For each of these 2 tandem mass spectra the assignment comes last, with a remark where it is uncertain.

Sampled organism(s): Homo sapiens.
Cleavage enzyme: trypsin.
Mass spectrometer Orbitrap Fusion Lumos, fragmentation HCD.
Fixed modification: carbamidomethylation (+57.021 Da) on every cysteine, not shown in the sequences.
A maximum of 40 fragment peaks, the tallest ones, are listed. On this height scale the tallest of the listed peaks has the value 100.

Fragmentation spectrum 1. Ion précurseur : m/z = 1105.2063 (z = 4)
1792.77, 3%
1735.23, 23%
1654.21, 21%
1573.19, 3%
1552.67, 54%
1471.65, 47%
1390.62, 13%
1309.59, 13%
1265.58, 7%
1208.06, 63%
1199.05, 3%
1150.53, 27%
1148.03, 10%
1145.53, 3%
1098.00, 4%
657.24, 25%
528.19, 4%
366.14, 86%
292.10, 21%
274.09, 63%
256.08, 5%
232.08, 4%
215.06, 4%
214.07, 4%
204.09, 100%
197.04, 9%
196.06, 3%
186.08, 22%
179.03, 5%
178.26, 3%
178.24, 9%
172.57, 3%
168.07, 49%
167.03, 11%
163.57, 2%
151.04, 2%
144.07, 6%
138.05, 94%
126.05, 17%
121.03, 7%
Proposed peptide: not identified

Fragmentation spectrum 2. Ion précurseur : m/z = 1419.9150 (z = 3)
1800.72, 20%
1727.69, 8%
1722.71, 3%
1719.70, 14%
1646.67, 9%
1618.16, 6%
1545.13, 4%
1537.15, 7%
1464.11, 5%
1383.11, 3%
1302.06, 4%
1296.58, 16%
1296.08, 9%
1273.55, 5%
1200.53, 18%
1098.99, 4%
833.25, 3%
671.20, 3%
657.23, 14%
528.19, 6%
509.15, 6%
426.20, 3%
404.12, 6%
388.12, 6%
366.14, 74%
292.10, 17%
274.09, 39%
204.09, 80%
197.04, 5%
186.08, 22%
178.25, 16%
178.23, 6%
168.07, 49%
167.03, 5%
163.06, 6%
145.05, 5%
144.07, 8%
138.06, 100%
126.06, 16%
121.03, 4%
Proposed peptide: unidentified